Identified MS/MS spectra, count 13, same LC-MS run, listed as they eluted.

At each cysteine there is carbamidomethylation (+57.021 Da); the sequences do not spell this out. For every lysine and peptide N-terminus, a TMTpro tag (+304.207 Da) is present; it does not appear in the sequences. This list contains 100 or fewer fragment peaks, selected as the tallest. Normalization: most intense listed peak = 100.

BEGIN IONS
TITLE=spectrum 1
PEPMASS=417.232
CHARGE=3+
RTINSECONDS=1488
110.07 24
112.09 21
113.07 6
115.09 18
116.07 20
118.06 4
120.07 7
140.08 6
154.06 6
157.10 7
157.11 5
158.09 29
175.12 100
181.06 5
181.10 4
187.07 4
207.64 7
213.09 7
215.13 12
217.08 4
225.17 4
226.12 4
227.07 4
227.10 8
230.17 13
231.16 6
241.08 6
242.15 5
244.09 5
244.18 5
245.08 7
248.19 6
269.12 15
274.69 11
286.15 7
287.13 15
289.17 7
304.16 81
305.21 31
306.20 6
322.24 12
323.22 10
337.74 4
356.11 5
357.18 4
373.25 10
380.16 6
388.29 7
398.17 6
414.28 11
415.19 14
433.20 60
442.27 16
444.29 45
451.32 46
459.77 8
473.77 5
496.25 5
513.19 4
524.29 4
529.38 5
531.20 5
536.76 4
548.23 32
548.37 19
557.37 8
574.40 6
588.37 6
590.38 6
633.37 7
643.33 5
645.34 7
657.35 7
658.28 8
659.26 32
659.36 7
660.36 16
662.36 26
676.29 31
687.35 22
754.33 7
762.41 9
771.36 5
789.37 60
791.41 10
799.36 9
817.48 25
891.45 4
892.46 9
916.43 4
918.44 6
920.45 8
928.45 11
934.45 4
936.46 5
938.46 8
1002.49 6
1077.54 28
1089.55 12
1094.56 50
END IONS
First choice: RLQDEER
Assignment confidence: 0.99
Share of listed intensity explained: 43%
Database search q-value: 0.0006
Taxon: Mus musculus
Stretches of unproven order: none
Interpreted peaks:
* 112.09 = R-NH3 immonium
* 157.11 = y1-H2O
* 158.09 = y1-NH3
* 175.12 = y1
* 231.16 = b1²⁺
* 286.15 = y2-H2O
* 287.13 = y2-NH3
* 304.16 = y2
* 305.21 = intact tag
* 357.18 = int. LQD
* 415.19 = y3-H2O
* 433.20 = y3
* 473.77 = b5²⁺
* 531.20 = y4-NH3
* 548.23 = y4
* 557.37 = b2-NH3
* 574.40 = b2
* 658.28 = y5-H2O
* 659.26 = y5-NH3
* 676.29 = y5
* 771.36 = y6-H2O
* 789.37 = y6
* 817.48 = b4

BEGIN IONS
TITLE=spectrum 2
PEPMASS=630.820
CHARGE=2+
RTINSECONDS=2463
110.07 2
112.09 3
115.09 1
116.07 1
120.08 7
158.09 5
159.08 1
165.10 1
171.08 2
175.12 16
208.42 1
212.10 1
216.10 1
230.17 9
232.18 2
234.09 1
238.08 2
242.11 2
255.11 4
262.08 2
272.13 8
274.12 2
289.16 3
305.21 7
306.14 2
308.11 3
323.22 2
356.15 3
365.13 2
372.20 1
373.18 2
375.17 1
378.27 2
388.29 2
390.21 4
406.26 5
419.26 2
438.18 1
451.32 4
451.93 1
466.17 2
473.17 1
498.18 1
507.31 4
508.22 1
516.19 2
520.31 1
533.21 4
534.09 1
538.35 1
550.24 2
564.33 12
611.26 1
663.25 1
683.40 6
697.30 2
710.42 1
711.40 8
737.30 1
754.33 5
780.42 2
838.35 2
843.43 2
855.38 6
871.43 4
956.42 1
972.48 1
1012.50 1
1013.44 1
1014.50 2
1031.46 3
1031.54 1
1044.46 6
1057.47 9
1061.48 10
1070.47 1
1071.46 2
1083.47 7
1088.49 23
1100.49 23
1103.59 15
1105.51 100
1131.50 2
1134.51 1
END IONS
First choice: TTGFCTNR
Assignment confidence: 0.99
Share of listed intensity explained: 31%
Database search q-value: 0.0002
Stretches of unproven order: none
Interpreted peaks:
* 112.09 = R-NH3 immonium
* 120.08 = F immonium
* 158.09 = y1-NH3
* 175.12 = y1
* 272.13 = y2-NH3
* 289.16 = y2
* 305.21 = intact tag
* 306.14 = int. TGF
* 365.13 = int. GFC
* 372.20 = y3-H2O
* 373.18 = y3-NH3
* 378.27 = a1
* 390.21 = y3
* 406.26 = b1
* 466.17 = int. TGFC
* 507.31 = b2
* 533.21 = y4-NH3
* 550.24 = y4
* 564.33 = b3
* 683.40 = a4
* 697.30 = y5
* 711.40 = b4
* 737.30 = y6-NH3
* 754.33 = y6
* 838.35 = y7-NH3
* 843.43 = a5
* 855.38 = y7
* 871.43 = b5
* 972.48 = b6

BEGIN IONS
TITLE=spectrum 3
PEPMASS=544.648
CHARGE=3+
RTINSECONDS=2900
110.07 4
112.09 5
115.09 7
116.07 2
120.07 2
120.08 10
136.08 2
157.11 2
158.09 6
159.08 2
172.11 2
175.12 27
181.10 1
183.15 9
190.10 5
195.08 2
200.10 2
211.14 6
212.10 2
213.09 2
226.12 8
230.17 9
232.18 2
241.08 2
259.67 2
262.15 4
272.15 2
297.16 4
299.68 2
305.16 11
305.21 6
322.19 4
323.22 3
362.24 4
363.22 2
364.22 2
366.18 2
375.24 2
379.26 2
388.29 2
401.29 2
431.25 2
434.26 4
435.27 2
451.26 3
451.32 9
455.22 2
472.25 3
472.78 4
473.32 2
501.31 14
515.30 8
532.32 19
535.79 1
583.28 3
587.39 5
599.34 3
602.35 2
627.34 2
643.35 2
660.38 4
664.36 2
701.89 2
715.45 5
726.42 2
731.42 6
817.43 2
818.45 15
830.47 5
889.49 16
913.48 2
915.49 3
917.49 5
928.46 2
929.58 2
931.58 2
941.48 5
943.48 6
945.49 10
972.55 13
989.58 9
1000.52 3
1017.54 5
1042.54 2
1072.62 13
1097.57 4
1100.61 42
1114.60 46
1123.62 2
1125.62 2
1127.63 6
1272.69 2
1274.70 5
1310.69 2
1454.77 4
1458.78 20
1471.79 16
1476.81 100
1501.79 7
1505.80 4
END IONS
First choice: GRPQASAQPIFR
Assignment confidence: 0.99
Share of listed intensity explained: 51%
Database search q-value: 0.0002
Taxon: Mus musculus
Stretches of unproven order: none
Interpreted peaks:
* 112.09 = R-NH3 immonium
* 120.08 = F immonium
* 157.11 = y1-H2O
* 158.09 = y1-NH3
* 159.08 = int. AS
* 172.11 = int. QA-CO
* 175.12 = y1
* 183.15 = int. PI-CO
* 200.10 = int. QA
* 211.14 = int. PI
* 226.12 = int. PQ
* 259.67 = b2²⁺
* 297.16 = int. PQA
* 299.68 = b3-NH3²⁺
* 305.16 = y2-NH3
* 305.21 = intact tag
* 322.19 = y2
* 362.24 = b1
* 363.22 = b4-H2O²⁺
* 435.27 = y3
* 451.26 = b6²⁺
* 455.22 = int. PQASA
* 501.31 = b2-NH3
* 515.30 = y4-NH3
* 532.32 = y4
* 583.28 = int. PQASAQ
* 599.34 = b9²⁺
* 627.34 = y11-NH3²⁺
* 643.35 = y5-NH3
* 660.38 = y5
* 726.42 = b4-NH3
* 731.42 = y6
* 818.45 = y7
* 889.49 = y8
* 972.55 = b7
* 1000.52 = y9-NH3
* 1017.54 = y9
* 1072.62 = a8
* 1097.57 = y10-NH3
* 1100.61 = b8
* 1114.60 = y10

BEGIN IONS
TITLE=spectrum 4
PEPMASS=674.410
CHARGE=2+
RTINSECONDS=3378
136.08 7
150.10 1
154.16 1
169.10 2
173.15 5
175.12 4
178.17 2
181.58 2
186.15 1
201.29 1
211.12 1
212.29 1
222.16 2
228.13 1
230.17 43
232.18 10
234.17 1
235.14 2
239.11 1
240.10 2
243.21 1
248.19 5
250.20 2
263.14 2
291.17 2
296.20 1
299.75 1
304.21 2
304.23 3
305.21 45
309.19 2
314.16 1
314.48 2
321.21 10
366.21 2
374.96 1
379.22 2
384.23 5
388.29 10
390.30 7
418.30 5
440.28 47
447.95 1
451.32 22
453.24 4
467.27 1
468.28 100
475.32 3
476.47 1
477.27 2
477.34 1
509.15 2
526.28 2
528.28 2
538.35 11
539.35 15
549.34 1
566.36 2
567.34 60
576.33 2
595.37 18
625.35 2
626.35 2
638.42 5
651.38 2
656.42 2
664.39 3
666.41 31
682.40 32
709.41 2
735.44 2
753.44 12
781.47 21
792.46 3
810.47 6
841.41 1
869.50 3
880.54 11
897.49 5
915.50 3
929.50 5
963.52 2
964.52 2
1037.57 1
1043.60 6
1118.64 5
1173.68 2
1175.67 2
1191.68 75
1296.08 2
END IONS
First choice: YVVSGSK
Assignment confidence: 0.99
Share of listed intensity explained: 62%
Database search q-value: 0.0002
Taxon: Mus musculus
Stretches of unproven order: none
Interpreted peaks:
* 136.08 = Y immonium
* 305.21 = intact tag
* 440.28 = a1
* 451.32 = y1
* 468.28 = b1
* 538.35 = y2
* 539.35 = a2
* 549.34 = b2-H2O
* 567.34 = b2
* 595.37 = y3
* 638.42 = a3
* 664.39 = y4-H2O
* 666.41 = b3
* 682.40 = y4
* 735.44 = b4-H2O
* 753.44 = b4
* 781.47 = y5
* 792.46 = b5-H2O
* 810.47 = b5
* 869.50 = a6
* 880.54 = y6
* 897.49 = b6

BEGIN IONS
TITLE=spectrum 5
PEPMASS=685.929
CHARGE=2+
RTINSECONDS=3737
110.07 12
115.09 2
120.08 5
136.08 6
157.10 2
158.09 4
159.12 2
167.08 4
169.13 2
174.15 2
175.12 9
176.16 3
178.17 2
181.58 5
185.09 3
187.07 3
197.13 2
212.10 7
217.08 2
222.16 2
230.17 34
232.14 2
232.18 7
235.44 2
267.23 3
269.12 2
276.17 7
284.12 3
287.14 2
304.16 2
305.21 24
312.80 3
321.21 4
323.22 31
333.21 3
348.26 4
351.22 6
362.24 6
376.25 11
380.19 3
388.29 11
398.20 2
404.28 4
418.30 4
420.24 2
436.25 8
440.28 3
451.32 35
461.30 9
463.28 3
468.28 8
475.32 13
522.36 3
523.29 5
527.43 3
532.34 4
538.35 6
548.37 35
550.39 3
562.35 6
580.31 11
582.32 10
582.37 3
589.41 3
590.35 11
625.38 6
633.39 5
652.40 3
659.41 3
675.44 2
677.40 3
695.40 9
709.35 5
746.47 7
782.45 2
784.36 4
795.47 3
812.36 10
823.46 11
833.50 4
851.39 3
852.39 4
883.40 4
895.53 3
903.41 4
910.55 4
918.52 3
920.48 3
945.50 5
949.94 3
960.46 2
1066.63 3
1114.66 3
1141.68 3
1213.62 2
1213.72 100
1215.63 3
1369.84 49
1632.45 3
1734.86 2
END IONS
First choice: GVTALSSK
Assignment confidence: 0.90
Share of listed intensity explained: 15%
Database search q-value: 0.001
Taxon: Mus musculus
Stretches of unproven order: none
Interpreted peaks:
* 305.21 = intact tag
* 362.24 = b1
* 451.32 = y1
* 461.30 = b2
* 538.35 = y2
* 562.35 = b3
* 625.38 = y3
* 633.39 = b4
* 746.47 = b5
* 833.50 = b6
* 910.55 = y6

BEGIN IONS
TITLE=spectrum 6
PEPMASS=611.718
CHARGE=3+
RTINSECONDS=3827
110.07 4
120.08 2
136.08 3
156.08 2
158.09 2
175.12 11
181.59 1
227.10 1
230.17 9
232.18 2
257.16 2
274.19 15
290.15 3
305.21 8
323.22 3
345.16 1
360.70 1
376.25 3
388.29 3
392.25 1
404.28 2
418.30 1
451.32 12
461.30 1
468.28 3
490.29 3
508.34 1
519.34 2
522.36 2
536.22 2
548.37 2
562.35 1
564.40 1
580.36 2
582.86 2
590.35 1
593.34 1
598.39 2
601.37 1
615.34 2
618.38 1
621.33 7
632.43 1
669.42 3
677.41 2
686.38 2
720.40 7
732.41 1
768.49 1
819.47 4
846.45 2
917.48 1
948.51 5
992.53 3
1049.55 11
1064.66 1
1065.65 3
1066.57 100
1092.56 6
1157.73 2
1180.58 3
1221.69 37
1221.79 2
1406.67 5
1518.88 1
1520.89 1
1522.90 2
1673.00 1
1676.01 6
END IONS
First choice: KEAQVAFK
Assignment confidence: 0.90
Share of listed intensity explained: 10%
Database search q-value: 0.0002
Taxon: Mus musculus
Stretches of unproven order: K1-Q4
Interpreted peaks:
* 120.08 = F immonium
* 305.21 = intact tag
* 451.32 = y1
* 582.86 = b5²⁺
* 598.39 = y2
* 618.38 = b6²⁺
* 669.42 = y3
* 768.49 = y4
* 1065.65 = b4
Probably mixed in: ANMVVEVR, charge 2, m/z 611.35; its peaks: y1 175.12, y2 274.19, b2 490.29, y5 601.37, b3 621.33, b4 720.40, y6 732.41, b5 819.47, y7 846.45, b6 948.51

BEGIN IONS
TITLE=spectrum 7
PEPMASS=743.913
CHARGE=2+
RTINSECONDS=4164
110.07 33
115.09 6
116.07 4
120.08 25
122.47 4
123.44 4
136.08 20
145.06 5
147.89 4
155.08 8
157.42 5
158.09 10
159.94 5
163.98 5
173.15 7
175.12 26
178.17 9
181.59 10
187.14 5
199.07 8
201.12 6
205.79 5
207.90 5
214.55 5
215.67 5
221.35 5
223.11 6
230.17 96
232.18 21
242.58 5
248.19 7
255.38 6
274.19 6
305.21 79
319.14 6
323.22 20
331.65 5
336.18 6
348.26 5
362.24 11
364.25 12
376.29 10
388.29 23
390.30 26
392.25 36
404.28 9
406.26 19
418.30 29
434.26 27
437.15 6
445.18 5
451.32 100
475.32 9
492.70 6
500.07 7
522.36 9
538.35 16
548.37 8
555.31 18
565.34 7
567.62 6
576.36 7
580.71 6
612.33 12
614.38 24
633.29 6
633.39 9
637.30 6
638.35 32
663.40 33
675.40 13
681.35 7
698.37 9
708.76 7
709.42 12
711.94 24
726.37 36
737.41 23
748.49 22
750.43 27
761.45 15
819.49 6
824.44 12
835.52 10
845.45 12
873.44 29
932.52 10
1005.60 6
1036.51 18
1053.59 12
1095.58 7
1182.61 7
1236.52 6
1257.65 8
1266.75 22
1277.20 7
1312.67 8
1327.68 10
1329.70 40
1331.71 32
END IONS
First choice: SYGNFYK
Assignment confidence: 0.99
Share of listed intensity explained: 31%
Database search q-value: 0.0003
Taxon: Mus musculus
Stretches of unproven order: none
Interpreted peaks:
* 120.08 = F immonium
* 136.08 = Y immonium
* 305.21 = intact tag
* 319.14 = int. GNF
* 364.25 = a1
* 392.25 = b1
* 451.32 = y1
* 555.31 = b2
* 612.33 = b3
* 614.38 = y2
* 698.37 = a4
* 726.37 = b4
* 761.45 = y3
* 845.45 = a5
* 873.44 = b5
* 932.52 = y5
* 1036.51 = b6
* 1095.58 = y6

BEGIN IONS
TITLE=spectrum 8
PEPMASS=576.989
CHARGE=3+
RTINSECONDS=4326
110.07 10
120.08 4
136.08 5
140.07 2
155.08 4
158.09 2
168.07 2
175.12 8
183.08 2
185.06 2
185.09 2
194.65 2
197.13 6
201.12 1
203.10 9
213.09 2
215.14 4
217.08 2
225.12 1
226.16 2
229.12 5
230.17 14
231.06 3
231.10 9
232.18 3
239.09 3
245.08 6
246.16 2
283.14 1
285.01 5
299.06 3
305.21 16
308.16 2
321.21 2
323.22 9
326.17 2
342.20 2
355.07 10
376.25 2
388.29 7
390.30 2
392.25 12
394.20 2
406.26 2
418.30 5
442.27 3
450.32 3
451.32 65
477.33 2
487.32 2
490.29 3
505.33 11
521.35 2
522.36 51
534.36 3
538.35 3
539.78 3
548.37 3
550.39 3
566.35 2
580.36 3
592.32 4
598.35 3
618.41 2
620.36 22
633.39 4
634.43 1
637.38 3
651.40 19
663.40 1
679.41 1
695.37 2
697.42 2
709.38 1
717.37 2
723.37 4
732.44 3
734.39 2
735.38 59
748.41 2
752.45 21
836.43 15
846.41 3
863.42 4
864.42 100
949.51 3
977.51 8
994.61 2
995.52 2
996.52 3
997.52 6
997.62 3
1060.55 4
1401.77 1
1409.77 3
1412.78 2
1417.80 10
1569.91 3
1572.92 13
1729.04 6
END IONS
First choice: SIDDEITEAK
Assignment confidence: 0.99
Share of listed intensity explained: 66%
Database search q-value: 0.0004
Taxon: Mus musculus
Stretches of unproven order: none
Interpreted peaks:
* 197.13 = int. IT-H2O
* 201.12 = int. ID-CO
* 203.10 = int. TE-CO
* 213.09 = int. TE-H2O
* 215.14 = int. IT
* 217.08 = int. DE-CO
* 226.16 = y1²⁺
* 229.12 = int. ID
* 231.06 = int. DD
* 231.10 = int. TE
* 245.08 = int. DE
* 305.21 = intact tag
* 392.25 = b1
* 451.32 = y1
* 477.33 = a2
* 487.32 = b2-H2O
* 505.33 = b2
* 522.36 = y2
* 620.36 = b3
* 633.39 = y3-H2O
* 651.40 = y3
* 717.37 = b4-H2O
* 735.38 = b4
* 752.45 = y4
* 836.43 = a5
* 846.41 = b5-H2O
* 864.42 = b5
* 949.51 = a6
* 977.51 = b6
* 1060.55 = b7-H2O

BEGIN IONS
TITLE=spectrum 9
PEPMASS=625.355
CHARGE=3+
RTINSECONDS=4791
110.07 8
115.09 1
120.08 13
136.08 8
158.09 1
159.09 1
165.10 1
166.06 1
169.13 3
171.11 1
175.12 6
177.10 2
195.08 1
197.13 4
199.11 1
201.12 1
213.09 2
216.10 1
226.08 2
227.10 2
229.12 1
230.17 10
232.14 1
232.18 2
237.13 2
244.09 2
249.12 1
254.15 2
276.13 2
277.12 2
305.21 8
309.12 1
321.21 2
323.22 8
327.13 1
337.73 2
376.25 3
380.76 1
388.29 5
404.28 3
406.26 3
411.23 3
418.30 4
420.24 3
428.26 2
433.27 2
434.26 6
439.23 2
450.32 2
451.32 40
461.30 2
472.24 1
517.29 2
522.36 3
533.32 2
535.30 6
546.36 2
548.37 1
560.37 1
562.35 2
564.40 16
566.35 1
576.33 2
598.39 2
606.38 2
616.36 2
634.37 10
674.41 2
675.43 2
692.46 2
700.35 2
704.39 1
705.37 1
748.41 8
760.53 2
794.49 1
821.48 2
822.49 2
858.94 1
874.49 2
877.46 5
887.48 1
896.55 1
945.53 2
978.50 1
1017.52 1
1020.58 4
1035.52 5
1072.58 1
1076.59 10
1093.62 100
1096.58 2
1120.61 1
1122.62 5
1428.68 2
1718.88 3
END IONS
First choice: ETVNETGFQLK
Assignment confidence: 0.99
Share of listed intensity explained: 32%
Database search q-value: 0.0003
Stretches of unproven order: none
Interpreted peaks:
* 120.08 = F immonium
* 305.21 = intact tag
* 406.26 = a1
* 434.26 = b1
* 451.32 = y1
* 517.29 = b2-H2O
* 535.30 = b2
* 564.40 = y2
* 606.38 = a3
* 616.36 = b3-H2O
* 634.37 = b3
* 675.43 = y3-NH3
* 692.46 = y3
* 748.41 = b4
* 877.46 = b5
* 896.55 = y5
* 978.50 = b6
* 1017.52 = b7-H2O
* 1035.52 = b7

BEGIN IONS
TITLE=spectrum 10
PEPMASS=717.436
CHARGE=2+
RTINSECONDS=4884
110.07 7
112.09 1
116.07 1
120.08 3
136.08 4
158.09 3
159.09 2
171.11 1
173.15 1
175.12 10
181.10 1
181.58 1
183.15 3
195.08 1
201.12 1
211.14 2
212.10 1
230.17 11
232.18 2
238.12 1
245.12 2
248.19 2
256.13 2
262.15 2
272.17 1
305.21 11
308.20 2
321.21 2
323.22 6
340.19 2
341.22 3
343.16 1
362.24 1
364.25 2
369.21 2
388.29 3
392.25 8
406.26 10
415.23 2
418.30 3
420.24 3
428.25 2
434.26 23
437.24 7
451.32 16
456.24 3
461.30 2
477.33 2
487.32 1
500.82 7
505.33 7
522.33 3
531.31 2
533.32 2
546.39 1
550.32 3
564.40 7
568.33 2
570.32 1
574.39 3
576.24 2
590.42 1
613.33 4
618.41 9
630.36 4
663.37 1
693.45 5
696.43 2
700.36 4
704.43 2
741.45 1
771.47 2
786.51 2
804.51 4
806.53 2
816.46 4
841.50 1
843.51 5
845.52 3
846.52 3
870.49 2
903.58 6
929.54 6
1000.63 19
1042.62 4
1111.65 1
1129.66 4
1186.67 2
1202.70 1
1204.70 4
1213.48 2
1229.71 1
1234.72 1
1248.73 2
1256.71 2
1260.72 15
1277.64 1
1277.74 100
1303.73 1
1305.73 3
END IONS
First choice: SILVSPTGLSR
Assignment confidence: 0.99
Share of listed intensity explained: 20%
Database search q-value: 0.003
Taxon: Mus musculus
Stretches of unproven order: V4-S5, P6-L9
Interpreted peaks:
* 112.09 = R-NH3 immonium
* 158.09 = y1-NH3
* 175.12 = y1
* 245.12 = y2-NH3
* 262.15 = y2
* 305.21 = intact tag
* 364.25 = a1
* 392.25 = b1
* 415.23 = y4-NH3
* 477.33 = a2
* 487.32 = b2-H2O
* 505.33 = b2
* 590.42 = a3
* 613.33 = y6-NH3
* 618.41 = b3
* 630.36 = y6
* 700.36 = y7-NH3
* 786.51 = b5-H2O
* 804.51 = b5
* 816.46 = y8
* 929.54 = y9
* 1042.62 = y10
Probably mixed in: EPPLELK, charge 2, m/z 717.45; its peaks: y1 451.32, b2 531.31, y2 564.40, y3 693.45, b4 741.45, y4 806.53, b5 870.49, y5 903.58, y6 1000.63

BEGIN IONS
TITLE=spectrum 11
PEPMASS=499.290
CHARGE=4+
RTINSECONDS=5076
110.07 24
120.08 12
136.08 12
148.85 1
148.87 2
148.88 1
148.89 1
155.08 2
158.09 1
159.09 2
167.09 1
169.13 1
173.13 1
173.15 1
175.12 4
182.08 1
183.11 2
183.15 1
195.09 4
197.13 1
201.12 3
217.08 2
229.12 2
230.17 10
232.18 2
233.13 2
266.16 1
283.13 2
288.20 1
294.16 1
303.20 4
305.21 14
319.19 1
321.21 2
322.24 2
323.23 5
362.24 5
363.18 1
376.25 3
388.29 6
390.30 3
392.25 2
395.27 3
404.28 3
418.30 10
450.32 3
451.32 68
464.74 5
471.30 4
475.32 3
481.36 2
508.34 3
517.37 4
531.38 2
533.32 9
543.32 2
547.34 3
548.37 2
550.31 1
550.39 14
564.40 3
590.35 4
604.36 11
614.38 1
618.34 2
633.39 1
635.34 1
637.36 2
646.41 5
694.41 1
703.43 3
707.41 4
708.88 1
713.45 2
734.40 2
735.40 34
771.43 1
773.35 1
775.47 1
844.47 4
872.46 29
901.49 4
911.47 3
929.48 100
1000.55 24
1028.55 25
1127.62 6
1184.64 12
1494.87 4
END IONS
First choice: IDAMHGVVGPYVK
Assignment confidence: 0.99
Share of listed intensity explained: 72%
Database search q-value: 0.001
Taxon: Mus musculus
Stretches of unproven order: none
Interpreted peaks:
* 110.07 = H immonium
* 136.08 = Y immonium
* 155.08 = int. GP
* 167.09 = int. HG-CO
* 195.09 = int. HG
* 294.16 = int. HGV
* 305.21 = intact tag
* 390.30 = a1
* 418.30 = b1
* 451.32 = y1
* 533.32 = b2
* 550.39 = y2
* 604.36 = b3
* 707.41 = a4
* 713.45 = y3
* 735.40 = b4
* 844.47 = a5
* 872.46 = b5
* 901.49 = a6
* 911.47 = b6-H2O
* 929.48 = b6
* 1000.55 = a7
* 1028.55 = b7
* 1127.62 = b8
* 1184.64 = b9

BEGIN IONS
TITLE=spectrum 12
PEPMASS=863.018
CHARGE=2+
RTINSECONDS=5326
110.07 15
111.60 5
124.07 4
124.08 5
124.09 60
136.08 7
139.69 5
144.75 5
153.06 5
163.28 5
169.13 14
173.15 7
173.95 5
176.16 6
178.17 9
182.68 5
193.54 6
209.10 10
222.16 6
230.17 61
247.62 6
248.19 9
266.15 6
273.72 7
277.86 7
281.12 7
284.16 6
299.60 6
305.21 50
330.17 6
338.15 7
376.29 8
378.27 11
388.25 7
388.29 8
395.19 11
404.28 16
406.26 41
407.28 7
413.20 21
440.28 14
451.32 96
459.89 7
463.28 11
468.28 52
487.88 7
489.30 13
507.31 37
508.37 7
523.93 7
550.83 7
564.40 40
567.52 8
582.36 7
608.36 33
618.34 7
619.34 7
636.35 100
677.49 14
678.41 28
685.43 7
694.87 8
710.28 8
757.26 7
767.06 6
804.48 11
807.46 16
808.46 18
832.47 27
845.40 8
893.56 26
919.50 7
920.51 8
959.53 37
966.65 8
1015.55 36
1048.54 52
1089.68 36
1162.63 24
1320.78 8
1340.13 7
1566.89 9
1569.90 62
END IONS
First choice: TTEPVSELLK
Assignment confidence: 0.99
Share of listed intensity explained: 45%
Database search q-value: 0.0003
Taxon: Mus musculus
Stretches of unproven order: P4-V5
Interpreted peaks:
* 266.15 = int. PVS-H2O
* 284.16 = int. PVS
* 305.21 = intact tag
* 330.17 = int. SEL
* 378.27 = a1
* 406.26 = b1
* 413.20 = int. EPVS
* 451.32 = y1
* 489.30 = b2-H2O
* 507.31 = b2
* 564.40 = y2
* 608.36 = a3
* 618.34 = b3-H2O
* 636.35 = b3
* 677.49 = y3
* 804.48 = a5
* 832.47 = b5
* 893.56 = y5
* 919.50 = b6
* 920.51 = b6 iso1
* 1048.54 = b7
* 1089.68 = y7

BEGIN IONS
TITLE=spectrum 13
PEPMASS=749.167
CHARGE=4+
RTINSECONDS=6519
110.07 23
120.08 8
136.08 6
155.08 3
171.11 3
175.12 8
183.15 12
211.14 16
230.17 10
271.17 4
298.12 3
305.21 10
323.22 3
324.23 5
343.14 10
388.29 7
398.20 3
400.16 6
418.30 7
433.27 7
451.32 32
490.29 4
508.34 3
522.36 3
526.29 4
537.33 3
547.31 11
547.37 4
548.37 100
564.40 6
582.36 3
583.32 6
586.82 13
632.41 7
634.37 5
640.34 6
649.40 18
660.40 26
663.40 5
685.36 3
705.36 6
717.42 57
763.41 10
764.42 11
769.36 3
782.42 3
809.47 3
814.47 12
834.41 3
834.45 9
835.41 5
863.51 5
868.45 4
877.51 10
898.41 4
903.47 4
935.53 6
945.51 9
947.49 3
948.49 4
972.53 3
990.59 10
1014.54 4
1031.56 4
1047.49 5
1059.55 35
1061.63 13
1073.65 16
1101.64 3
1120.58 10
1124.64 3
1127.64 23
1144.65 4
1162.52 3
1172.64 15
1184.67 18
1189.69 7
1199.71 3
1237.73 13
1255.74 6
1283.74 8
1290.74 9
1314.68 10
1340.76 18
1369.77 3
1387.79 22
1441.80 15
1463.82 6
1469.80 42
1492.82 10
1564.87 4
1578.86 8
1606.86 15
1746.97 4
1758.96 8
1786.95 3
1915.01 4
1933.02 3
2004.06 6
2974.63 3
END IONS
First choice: RPVINAGDGVGEHPTQALLDIFTIR
Assignment confidence: 0.99
Share of listed intensity explained: 33%
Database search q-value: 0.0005
Taxon: Mus musculus
Stretches of unproven order: R1-D8, I21-I24
Interpreted peaks:
* 110.07 = H immonium
* 120.08 = F immonium
* 175.12 = y1
* 305.21 = intact tag
* 398.20 = int. PTQA
* 649.40 = y5
* 764.42 = y6
* 782.42 = b20³⁺
* 877.51 = y7
* 990.59 = y8
* 1061.63 = y9
* 1127.64 = b8
* 1184.67 = b9
* 1189.69 = y10
* 1255.74 = a10
* 1283.74 = b10
* 1290.74 = y11
* 1340.76 = b11
* 1369.77 = y12-H2O
* 1387.79 = y12
* 1441.80 = a12
* 1469.80 = b12
* 1578.86 = a13
* 1606.86 = b13
* 1786.95 = b15-H2O
* 1915.01 = b16-H2O
* 1933.02 = b16
* 2004.06 = b17

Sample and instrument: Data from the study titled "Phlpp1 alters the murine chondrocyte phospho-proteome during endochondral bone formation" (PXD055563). The sample originates from Mus musculus. Sample conditions: material: chondrocytes; extract: total protein (unenriched); fraction: 02. The proteins underwent trypsin digestion. Instrument of acquisition: Orbitrap Fusion Lumos.